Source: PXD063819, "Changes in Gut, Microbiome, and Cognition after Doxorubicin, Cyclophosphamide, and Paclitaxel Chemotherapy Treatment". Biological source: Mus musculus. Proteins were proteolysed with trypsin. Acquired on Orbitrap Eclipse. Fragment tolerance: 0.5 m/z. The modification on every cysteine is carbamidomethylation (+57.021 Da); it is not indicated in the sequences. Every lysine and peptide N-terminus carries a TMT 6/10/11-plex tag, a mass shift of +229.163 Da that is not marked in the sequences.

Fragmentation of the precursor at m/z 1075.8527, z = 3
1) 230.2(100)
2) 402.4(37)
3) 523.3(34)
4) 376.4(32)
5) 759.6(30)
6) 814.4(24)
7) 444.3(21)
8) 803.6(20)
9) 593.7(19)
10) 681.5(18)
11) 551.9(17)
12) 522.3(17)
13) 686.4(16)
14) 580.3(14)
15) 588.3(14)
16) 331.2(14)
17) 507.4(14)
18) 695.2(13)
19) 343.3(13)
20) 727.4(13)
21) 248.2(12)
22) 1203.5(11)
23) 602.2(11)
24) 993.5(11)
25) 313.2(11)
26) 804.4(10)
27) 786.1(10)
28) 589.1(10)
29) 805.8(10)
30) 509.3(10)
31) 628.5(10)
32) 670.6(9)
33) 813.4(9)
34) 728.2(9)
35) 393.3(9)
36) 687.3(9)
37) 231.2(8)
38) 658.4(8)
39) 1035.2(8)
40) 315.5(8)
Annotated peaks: {"b1": 331.2, "y1": 376.4, "b3²⁺": 402.4, "y2": 507.4, "b5²⁺": 523.3, "b6²⁺": 551.9, "y4": 727.4, "b3": 803.6}
Peptide: TKDQNGTWEMESNENFEGYMK
Reliability: very strong, 99%
Chemical formula: C131[13C]12H216N31[15N]3O46S2
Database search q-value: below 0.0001
Taxon: Mus musculus
Neutral mass: 3224.536 Da
Order not fixed by the main ion series: K2-D3, Q4-N5, T7-E17, G18-Y19